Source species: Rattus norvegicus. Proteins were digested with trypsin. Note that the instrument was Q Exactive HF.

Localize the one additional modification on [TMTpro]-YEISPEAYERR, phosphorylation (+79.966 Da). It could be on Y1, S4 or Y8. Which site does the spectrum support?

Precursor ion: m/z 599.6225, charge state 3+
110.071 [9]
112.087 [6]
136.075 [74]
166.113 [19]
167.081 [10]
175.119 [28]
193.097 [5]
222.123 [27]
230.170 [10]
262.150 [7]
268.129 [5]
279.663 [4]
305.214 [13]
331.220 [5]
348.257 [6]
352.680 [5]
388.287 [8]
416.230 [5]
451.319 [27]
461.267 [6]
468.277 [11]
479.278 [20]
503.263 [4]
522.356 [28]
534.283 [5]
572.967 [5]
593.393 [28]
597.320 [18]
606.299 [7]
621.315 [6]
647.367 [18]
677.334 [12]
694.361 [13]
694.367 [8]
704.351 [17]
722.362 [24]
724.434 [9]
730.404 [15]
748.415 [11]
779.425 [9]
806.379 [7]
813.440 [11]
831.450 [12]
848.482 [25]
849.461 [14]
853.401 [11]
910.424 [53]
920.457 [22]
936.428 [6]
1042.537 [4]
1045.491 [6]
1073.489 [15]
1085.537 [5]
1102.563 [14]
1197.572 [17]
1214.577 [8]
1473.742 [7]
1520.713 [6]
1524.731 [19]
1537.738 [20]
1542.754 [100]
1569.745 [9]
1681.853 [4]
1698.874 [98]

The modification is on S4: [TMTpro]-YEIS[Phospho]PEAYERR. A modification at S4 accounts for b1 at 468.277 and b2 at 597.320, whereas one at Y1 does not. Checked against y5 at 694.361 and y7 at 920.457: S4 fits, no fit for Y8.

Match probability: 0.99
Peak annotations:
y1 175.119
y2 331.220
y2²⁺ 166.113
y5 694.361
y7 920.457
b1 468.277
b2 597.320
y3-NH3²⁺ 222.123
y4-NH3 606.299
y5-NH3 677.334
y6-NH3 806.379
y9-H3PO4 1102.563
b4-H3PO4 779.425
R-NH3 immonium 112.087
Y immonium 136.075
whole tag 305.214